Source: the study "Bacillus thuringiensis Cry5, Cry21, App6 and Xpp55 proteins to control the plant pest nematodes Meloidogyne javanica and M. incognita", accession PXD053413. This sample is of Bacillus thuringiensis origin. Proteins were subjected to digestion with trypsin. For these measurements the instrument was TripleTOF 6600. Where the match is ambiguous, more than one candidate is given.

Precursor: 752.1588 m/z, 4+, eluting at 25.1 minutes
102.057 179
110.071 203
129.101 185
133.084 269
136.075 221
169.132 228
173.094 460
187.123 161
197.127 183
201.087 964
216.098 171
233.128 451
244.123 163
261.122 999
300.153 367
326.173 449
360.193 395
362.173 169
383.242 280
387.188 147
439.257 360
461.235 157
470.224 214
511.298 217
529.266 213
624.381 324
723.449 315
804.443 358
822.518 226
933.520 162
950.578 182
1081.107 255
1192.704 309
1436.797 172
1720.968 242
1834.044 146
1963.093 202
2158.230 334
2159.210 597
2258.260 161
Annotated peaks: y3 at 383.24 | y4 at 511.30 | y5 at 624.38 | y6 at 723.45 | y7 at 822.52 | y8 at 950.58 | y10 at 1192.70 | y14^2 at 804.44 | y15 at 1720.97 | y16 at 1834.04 | y17 at 1963.09 | y19 at 2159.21 | y20 at 2258.26 | b2 at 201.09 | b3 at 300.15 | b4 at 387.19 | y1-H2O at 129.10 | b5-H2O at 470.22 | a2 at 173.09 | int VP-CO at 169.13 | int VP at 197.13 | int PY-CO at 233.13 | int PY at 261.12 | int PVE at 326.17 | int PYV at 360.19 | int TPY at 362.17 | int PVEL at 439.26 | immonium E at 102.06 | immonium H at 110.07 | immonium Y at 136.08
Suggested sequence: AEVSTPYVPVELIGDDKIEQVVLQHVK (secure, 99%)
Calculated mass: 3004.6121 Da
Explained intensity: 83%
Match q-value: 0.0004
Organism: Bacillus thuringiensis
Residues whose order the peaks leave open: A1-E2, T5-Y7, P9-V10, G14-K17, I18-E19, H25-K27